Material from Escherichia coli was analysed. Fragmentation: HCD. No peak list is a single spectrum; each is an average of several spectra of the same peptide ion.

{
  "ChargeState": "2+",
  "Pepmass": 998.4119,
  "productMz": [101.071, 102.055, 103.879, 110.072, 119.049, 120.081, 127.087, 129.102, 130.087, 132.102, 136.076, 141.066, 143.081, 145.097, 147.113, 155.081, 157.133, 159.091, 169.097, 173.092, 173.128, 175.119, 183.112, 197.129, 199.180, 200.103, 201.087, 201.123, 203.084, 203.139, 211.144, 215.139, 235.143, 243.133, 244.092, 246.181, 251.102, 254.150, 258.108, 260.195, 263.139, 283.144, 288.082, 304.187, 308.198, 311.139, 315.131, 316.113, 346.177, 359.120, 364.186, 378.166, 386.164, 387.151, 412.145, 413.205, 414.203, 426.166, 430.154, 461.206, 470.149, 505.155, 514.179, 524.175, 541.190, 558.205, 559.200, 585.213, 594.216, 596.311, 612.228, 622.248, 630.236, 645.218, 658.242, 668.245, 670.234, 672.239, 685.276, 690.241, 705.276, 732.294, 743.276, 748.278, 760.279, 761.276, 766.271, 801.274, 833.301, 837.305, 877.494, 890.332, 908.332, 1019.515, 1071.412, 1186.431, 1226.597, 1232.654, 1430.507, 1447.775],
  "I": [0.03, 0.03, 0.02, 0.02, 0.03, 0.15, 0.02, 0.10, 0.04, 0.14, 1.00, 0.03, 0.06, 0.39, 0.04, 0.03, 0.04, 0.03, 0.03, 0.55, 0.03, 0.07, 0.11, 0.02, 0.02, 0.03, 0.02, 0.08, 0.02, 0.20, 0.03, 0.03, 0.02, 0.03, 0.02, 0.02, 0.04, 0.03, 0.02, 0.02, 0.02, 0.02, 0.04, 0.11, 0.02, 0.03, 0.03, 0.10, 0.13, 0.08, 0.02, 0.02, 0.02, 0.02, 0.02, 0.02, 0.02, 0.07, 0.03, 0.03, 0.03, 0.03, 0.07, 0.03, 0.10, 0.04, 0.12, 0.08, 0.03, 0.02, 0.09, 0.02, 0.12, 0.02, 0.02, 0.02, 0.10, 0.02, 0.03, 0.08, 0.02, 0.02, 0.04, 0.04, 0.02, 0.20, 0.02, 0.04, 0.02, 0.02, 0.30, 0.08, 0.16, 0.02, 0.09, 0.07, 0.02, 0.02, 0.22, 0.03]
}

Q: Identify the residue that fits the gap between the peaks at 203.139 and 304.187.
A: Gap of 101.048 observed, consistent with residue mass 101.048 for threonine (T).

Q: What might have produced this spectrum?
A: AAGDDEAMFYDEDYVTAL
ID confidence: 0.99
Other possibilities: n/a

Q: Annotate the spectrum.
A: 132.102 = y1; 203.139 = y2; 304.187 = y3; 143.081 = b2; 200.103 = b3; 315.131 = b4; 430.154 = b5; 559.200 = b6; 630.236 = b7; 761.276 = b8; 1071.412 = b10; 1186.431 = b11; 1430.507 = b13; 412.145 = b5-H2O; 541.190 = b6-H2O; 612.228 = b7-H2O; 890.332 = b9-H2O; 145.097 = internal-TA-CO; 155.081 = internal-TA-H2O; 173.092 = internal-TA; 173.128 = internal-VT-CO; 183.112 = internal-VT-H2O; 201.087 = internal-EA; 201.123 = internal-VT; 203.084 = internal-AM; 235.143 = internal-YV-CO; 244.092 = internal-AGD; 263.139 = internal-YV; 283.144 = internal-FY-CO; 288.082 = internal-GDD; 311.139 = internal-FY; 316.113 = internal-DEA; 346.177 = internal-YVT-H2O; 359.120 = internal-AGDD; 364.186 = internal-YVT; 378.166 = internal-DYV; 426.166 = internal-FYD; 102.055 = immonium E; 120.081 = immonium F; 136.076 = immonium Y

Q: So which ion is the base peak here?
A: That peak, m/z 136.076, is immonium Y: the immonium ion of tyrosine.

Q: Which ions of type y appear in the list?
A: y1, y2 and y3.

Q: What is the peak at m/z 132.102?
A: That's y1 at m/z 132.102, in other words the last residue (L), charge 1+.